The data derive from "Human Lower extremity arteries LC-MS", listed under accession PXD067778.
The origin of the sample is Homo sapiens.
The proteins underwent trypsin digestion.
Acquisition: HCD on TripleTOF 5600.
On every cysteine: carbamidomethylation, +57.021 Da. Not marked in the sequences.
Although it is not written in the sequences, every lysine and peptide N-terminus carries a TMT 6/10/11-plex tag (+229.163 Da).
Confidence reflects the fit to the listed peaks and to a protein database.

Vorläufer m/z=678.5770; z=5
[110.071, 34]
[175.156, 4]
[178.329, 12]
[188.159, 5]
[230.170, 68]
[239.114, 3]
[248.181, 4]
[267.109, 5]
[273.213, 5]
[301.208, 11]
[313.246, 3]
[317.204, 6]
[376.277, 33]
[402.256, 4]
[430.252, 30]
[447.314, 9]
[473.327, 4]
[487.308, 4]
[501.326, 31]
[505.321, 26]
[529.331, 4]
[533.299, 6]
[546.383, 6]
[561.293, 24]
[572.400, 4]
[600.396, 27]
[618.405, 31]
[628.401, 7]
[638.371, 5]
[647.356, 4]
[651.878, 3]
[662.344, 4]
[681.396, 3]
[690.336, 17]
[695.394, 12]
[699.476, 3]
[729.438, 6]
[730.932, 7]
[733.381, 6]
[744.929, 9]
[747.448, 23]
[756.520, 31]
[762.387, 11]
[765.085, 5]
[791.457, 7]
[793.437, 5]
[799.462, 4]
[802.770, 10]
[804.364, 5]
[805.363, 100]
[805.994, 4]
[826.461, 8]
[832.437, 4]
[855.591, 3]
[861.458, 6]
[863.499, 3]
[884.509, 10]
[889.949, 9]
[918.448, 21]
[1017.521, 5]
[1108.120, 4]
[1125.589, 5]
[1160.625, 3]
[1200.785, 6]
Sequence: AEMEDLVSSKDDVGKNVHELEK (99%)
Modified residues: only the fixed ones; Calculated mass: 3387.8367 Da; Bond coverage: 15 of 21; Measured neutral mass: 3387.849 Da; Order taken from the database: S8-D11, V13-N16
Fragment matches: 110.071 is imm H; 230.170 is tag ion; 239.114 is internal HE-CO; 267.109 is internal HE; 273.213 is a1; 301.208 is b1; 376.277 is y1; 402.256 is a2; 430.252 is b2; 487.308 is y2-H2O; 505.321 is y2; 529.331 is internal GKN; 533.299 is a3; 561.293 is b3; 600.396 is y3-H2O; 618.405 is y3; 628.401 is internal VGKN; 647.356 is internal SSKD; 662.344 is a4; 690.336 is b4; 729.438 is y4-H2O; 747.448 is y4; 791.457 is y15³⁺; 802.770 is b16³⁺; 805.363 is b5; 805.994 is y10²⁺; 832.437 is b11²⁺; 863.499 is y11²⁺; 884.509 is y5; 889.949 is b12²⁺; 918.448 is b6; 1017.521 is b7